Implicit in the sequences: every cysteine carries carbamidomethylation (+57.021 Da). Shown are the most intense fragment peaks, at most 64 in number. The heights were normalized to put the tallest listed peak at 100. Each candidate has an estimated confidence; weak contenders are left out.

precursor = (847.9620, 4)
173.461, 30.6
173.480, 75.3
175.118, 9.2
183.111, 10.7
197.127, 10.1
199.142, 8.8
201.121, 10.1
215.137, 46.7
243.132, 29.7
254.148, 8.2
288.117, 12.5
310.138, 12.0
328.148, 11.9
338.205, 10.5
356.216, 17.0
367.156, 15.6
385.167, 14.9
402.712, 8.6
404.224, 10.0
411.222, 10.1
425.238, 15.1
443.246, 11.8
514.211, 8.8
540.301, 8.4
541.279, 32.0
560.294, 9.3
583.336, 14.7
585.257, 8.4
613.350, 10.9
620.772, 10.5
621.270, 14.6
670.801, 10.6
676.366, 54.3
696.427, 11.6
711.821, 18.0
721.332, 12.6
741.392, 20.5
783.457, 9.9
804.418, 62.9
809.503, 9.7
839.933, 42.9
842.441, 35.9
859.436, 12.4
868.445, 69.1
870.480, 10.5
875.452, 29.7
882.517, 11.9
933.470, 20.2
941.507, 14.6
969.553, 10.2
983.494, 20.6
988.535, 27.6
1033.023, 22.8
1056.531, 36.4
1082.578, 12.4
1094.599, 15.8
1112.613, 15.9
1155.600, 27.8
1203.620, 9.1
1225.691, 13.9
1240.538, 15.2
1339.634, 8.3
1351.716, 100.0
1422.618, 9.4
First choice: EIISPLTTLSGIVVTEGPTEPVVDVTTVHTQR
Conf.: high
Could also be: none
Modifications: none; Chemical formula: C149H250N38O51; Monoisotopic mass: 3387.8137 Da; Explained intensity: 62%; Backbone bonds with an ion: 19 of 31; From protein: Collagen alpha-3(VI) chain-like protein (ROHU_018803, A0A498NB91); Protein positions: 404-435; Precursor neutral mass: 3387.819 Da; Residues whose order the peaks leave open: E1-I2, L6-G11, T15-E16, P18-E20, P21-V22, T27-V28, T30-Q31
Ion assignments: 175.118 = y1 +R, 404.224 = y3 +TQ, 541.279 = y4 +H, 741.392 = y6 +TV, 842.441 = y7 +T, 941.507 = y8 +V, 1056.531 = y9 +D, 1155.600 = y10 +V, 1351.716 = y12 +PV, 676.366 = y12^2+, 839.933 = y15^2+ +PTE, 560.294 = y15^3+, 868.445 = y16^2+ +G, 983.494 = y18^2+ +TE, 1033.023 = y19^2+ +V, 243.132 = b2 +EI, 356.216 = b3 +I, 443.246 = b4 +S, 540.301 = b5 +P, 1112.613 = b11, 1225.691 = b12 +I, 859.436 = y16-H2O^2+, 338.205 = b3-H2O, 425.238 = b4-H2O, 1094.599 = b11-H2O, 215.137 = a2, 183.111 = internal-IS-H2O, 197.127 = internal-PV, 199.142 = internal-VV, 201.121 = internal-IS, 288.117 = internal-TEG, 310.138 = internal-PTE-H2O, 328.148 = internal-PTE, 385.167 = internal-TEGP, 411.222 = internal-PVVD, 613.350 = internal-PLTTLS
Likely co-fragmented peptide: DAGLSDHLSGSEAVTLLAPLNDAFK (3+, m/z 847.77): 804.418 = y7, 875.452 = y8, 988.535 = y9, 1240.538 = b13

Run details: Source species: Labeo rohita. Conditions of this sample: material: intestine tissue; treatment: vehicle (PBS injection); time: 48 hours post infection. Enzyme used for proteolysis: trypsin. Precursors were fragmented using HCD; instrument: Orbitrap Fusion.